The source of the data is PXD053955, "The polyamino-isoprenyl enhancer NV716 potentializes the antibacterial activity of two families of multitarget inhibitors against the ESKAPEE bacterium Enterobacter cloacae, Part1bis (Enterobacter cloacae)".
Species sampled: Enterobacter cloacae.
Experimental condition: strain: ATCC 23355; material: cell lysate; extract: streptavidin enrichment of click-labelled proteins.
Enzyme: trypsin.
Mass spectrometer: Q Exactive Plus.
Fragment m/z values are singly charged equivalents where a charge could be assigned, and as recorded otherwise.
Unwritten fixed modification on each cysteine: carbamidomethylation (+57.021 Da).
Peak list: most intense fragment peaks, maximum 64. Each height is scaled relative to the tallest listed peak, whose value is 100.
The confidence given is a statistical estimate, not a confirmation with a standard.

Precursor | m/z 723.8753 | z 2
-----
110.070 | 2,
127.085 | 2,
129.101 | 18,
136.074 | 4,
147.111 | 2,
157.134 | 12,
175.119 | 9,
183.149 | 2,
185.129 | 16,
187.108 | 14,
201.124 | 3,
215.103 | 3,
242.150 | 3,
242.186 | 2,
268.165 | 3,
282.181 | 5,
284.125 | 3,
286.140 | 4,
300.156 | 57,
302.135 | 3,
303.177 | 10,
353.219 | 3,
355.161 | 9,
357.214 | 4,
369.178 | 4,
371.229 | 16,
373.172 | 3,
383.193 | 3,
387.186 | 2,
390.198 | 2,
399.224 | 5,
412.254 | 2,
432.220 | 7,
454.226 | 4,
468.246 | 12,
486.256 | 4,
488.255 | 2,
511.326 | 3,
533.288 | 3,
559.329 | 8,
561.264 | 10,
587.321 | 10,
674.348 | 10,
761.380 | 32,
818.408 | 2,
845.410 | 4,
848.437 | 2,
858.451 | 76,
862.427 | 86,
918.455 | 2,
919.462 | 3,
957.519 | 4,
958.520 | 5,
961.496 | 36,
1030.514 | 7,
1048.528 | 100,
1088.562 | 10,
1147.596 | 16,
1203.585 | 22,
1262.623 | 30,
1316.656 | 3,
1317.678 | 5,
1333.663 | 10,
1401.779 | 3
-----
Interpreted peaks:
* 1048.528 = y9
* 862.427 = y7
* 300.156 = b3
* 961.496 = y8
* 761.380 = y6
* 1262.623 = y11
* 371.229 = a4
* 185.129 = b2
* 1147.596 = y10
* 187.108 = internal VS
* 157.134 = a2
* 468.246 = b5-H2O
* 561.264 = y4
* 674.348 = y5
* 1333.663 = y12
* 303.177 = y2
* 175.119 = y1
* 432.220 = y3
* 1030.514 = y9-H2O
* 399.224 = b4
* 286.140 = internal ADV
* 486.256 = b5
* 215.103 = internal DV
* 284.125 = internal DVS-H2O
* 201.124 = internal VT
* 373.172 = internal ADVS
* 302.135 = internal DVS
Best hit: IADVSVTSLEEQR [possible, 50%]; IADVSVTSIEEQR [possible, 50%]
Observed mass: 1445.736 Da